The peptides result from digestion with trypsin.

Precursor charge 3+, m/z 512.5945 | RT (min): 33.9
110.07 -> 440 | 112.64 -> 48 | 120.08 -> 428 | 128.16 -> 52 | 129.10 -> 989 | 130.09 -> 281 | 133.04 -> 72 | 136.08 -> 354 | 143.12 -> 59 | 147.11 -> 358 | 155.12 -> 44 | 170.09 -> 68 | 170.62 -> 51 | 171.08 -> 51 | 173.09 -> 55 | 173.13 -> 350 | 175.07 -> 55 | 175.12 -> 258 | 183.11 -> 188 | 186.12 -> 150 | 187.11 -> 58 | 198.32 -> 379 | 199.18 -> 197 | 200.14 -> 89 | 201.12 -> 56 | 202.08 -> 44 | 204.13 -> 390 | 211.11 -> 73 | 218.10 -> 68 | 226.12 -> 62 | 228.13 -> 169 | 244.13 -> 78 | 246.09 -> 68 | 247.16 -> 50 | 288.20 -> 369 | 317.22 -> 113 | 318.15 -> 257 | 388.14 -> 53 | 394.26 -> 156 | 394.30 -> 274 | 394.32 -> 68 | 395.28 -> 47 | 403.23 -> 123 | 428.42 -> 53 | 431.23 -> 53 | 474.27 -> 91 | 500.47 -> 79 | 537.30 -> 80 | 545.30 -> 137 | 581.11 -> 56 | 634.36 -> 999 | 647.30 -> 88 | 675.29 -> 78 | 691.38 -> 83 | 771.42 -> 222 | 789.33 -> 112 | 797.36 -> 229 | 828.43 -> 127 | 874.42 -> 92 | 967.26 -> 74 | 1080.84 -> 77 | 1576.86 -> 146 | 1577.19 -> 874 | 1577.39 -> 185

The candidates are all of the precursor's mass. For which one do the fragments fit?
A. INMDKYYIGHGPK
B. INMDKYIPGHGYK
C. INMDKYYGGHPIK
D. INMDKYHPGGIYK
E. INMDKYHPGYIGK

The peptide is INMDKYHPGYIGK (E). b and y ions that find a matching peak: 3 for A, 3 for B, 3 for C, 5 for D and 7 for E.

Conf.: firm
Marked peaks: 110.07 immonium H | 129.10 y(1)-H2O | 130.09 y(1)-NH3 | 136.08 immonium Y | 147.11 y(1) | 186.12 y(2)-H2O | 187.11 y(2)-NH3 | 200.14 a(2) | 204.13 y(2) | 211.11 b(2)-NH3 | 228.13 b(2) | 317.22 y(3) | 318.15 internal PGY | 537.30 y(5) | 634.36 y(6) | 771.42 y(7)